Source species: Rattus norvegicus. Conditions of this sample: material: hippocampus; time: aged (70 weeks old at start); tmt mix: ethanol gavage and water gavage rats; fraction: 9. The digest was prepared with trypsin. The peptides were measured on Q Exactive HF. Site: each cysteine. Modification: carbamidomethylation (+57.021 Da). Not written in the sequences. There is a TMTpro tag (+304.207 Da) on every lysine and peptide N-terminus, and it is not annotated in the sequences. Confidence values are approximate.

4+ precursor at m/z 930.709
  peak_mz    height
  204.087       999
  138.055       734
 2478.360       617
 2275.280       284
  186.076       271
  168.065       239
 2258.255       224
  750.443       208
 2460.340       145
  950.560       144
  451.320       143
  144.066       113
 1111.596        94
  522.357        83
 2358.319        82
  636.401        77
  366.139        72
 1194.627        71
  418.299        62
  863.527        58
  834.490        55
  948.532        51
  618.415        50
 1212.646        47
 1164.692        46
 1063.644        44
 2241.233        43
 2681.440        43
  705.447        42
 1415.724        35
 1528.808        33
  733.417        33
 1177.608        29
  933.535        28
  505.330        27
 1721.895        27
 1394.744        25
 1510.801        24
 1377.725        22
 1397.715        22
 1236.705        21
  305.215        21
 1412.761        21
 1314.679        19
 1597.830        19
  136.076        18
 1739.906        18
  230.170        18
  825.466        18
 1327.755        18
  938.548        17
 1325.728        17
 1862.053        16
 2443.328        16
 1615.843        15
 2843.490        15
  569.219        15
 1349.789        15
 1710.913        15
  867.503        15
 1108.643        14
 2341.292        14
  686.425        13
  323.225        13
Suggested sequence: LSLSENYTLSINNAK with an N-glycan of about 1445 Da, composition not settled
Probability correct: 90%
Next best: none in contention
Neutral mass: 3718.807 Da
Marked peaks:
136.08,immonium Y
138.06,oxonium HexNAc fragment
144.07,oxonium HexNAc fragment
168.07,oxonium HexNAc-2H2O
186.08,oxonium HexNAc-H2O
204.09,oxonium HexNAc
305.22,tag ion
366.14,oxonium HexHexNAc
418.30,b1
451.32,y1
505.33,b2
522.36,y2
618.42,b3
636.40,y3
705.45,b4
733.42,y4-NH3
750.44,y4
834.49,b5
863.53,y5
933.54,y6-NH3
948.53,b6
950.56,y6
1063.64,y7
1111.60,b7
1164.69,y8
1194.63,b8-H2O
1212.65,b8
1325.73,b9
1327.76,y9
1394.74,b10-H2O
1412.76,b10
2275.28,Y0
2478.36,Y1
2681.44,Y2
2843.49,Y3